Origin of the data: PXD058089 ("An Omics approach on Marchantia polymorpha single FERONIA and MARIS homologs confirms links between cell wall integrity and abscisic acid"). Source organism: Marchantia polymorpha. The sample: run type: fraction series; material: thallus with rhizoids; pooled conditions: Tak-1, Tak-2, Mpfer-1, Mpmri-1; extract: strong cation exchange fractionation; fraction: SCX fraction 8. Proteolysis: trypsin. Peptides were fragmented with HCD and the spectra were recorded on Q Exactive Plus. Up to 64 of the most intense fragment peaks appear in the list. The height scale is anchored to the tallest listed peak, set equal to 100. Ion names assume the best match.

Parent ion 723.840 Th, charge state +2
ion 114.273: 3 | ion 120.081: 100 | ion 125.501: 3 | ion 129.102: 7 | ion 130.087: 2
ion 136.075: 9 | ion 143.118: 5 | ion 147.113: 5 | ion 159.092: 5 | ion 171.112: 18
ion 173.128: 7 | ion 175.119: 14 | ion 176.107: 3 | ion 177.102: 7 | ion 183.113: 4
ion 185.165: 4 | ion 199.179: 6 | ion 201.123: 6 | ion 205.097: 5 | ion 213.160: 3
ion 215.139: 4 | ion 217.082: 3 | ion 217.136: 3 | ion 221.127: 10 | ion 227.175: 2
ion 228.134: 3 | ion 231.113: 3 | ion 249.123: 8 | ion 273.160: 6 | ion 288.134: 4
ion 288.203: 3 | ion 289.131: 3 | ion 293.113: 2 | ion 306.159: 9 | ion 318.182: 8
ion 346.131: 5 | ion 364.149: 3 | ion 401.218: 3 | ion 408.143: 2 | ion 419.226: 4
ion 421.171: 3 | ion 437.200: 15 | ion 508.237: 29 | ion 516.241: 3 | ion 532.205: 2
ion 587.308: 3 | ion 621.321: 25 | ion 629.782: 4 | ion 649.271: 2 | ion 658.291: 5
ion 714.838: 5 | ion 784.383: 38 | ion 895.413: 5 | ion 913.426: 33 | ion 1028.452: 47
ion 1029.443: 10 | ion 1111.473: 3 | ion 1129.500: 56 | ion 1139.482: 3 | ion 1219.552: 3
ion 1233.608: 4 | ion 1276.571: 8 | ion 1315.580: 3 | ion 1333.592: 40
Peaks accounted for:
175.119 y1
306.159 y2
437.200 y3
508.237 y4
621.321 y5
784.383 y6
913.426 y7
1028.452 y8
1129.500 y9
1276.571 y10
1333.592 y11
171.112 b2
318.182 b3
419.226 b4
289.131 y2-NH3
895.413 y7-H2O
629.782 y10-H2O²⁺
1315.580 y11-H2O
658.291 y11-H2O²⁺
401.218 b4-H2O
516.241 b5-H2O
143.118 a2
714.838 p-H2O²⁺
177.102 int. GF-CO
205.097 int. GF
217.082 int. TD
221.127 int. FT-CO
231.113 int. FT-H2O
249.123 int. FT
293.113 int. EY
364.149 int. FTD
408.143 int. DEY
421.171 int. GFTD
120.081 Imm-F
136.075 Imm-Y
Peptide: IGFTDEYLAMMR
Est. probability: 0.99
Molecular formula: C64H99N15O19S2
Theoretical neutral mass: 1445.6683 Da
Bonds covered: 11 of 11
Residues the ladder does not order: none